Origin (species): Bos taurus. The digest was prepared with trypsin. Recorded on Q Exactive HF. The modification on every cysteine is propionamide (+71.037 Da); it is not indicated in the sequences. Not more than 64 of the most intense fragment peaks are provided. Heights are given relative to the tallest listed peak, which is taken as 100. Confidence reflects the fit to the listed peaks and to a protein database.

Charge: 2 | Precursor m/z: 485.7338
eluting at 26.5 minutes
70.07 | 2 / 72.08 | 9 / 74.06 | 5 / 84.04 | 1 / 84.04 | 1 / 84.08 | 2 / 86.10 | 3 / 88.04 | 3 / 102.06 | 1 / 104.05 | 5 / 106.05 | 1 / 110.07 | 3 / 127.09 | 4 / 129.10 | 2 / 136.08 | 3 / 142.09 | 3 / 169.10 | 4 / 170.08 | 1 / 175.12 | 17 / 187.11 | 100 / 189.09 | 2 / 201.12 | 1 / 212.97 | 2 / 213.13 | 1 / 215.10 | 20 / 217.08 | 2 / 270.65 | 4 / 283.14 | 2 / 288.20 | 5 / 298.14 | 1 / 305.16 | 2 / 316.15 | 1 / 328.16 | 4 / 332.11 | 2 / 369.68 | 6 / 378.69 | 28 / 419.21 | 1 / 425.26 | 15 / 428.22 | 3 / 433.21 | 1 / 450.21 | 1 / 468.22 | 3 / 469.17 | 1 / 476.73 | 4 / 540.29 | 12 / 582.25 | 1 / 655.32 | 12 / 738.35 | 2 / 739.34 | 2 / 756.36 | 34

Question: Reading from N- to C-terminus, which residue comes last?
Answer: Residue: arginine (R).

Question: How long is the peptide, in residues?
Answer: Residue count: 8.

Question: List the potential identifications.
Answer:
* DVTDDHIR, almost certain

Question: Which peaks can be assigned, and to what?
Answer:
ion	m/z
y1	175.12
y2	288.20
y3	425.26
y4	540.29
y4^2	270.65
y5	655.32
y5^2	328.16
y6	756.36
y6^2	378.69
y7^2	428.22
b2	215.10
b3	316.15
y6-18	738.35
y6-17	739.34
y6-18^2	369.68
y7-18^2	419.21
b3-18	298.14
a1	88.04
a2	187.11
prec-18^2	476.73
internal-TD-28	189.09
internal-VT	201.12
internal-TD	217.08
internal-TDD	332.11
internal-TDDH	469.17
imm(V)	72.08
imm(T)	74.06
imm(L/I)	86.10
imm(H)	110.07

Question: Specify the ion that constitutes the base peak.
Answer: At m/z 187.11 the ion is a2, which denotes the first 2 residues (DV), charge 1+, minus CO.